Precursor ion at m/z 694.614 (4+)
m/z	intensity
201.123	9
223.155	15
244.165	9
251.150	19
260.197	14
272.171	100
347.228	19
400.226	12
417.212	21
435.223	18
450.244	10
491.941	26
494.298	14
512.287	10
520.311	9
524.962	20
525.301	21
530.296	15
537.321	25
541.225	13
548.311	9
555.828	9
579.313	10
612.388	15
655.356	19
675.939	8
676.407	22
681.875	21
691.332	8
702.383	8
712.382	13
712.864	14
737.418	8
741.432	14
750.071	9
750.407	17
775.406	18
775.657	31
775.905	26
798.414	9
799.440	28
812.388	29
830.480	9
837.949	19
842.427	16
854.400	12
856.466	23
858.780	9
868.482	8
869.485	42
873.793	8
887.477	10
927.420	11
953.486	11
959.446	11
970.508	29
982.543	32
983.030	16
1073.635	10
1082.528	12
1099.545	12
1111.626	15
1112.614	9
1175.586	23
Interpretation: HLAITPARLHPHEVYLDPADAADPR [90%]
PTMs: none; Calculated monoisotopic mass: 2774.4252 Da; Intensity explained: 33%; Backbone bonds with an ion: 8 of 24; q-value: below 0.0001; Protein: HECT domain E3 ubiquitin protein ligase 4 (Hectd4, E9Q2E4); Position in protein: 3900-3924; Organism: Mus musculus; Observed mass: 2774.427 Da; Residues whose order the peaks leave open: H1-L2, A3-H10, P11-E13, P18-D23, P24-R25
Fragment matches: 272.171 y(2) | 812.388 y(8) | 927.420 y(9) | 842.427 y(23)(3+) | 251.150 b(2) | 555.828 b(10)(2+) | 737.418 b(13)(2+) | 491.941 b(13)(3+) | 524.962 b(14)(3+) | 868.482 b(15)(2+) | 579.313 b(15)(3+) | 982.543 b(17)(2+) | 655.356 b(17)(3+) | 223.155 a(2) | 541.225 internal PADAAD | 525.301 b(14)(3+) isotope
Probable second peptide in the scan: IRTLQEQLENGPNTQLAR (3+), giving 799.440 y(7) | 856.466 y(8) | 869.485 b(7) | 970.508 y(9) | 1099.545 y(10)

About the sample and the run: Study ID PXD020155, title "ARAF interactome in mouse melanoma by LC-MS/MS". Sample source (organism): Mus musculus. Sample details: strain: NRAS-mutated mouse melanoma cells; material: cultured melanoma cells; medium: HAM F-12 with 10% fetal bovine serum; extract: anti-ARAF immunoprecipitation, on-bead tryptic digest. Proteolysis was carried out with trypsin. Instrument = Q Exactive HF-X; fragmentation = HCD.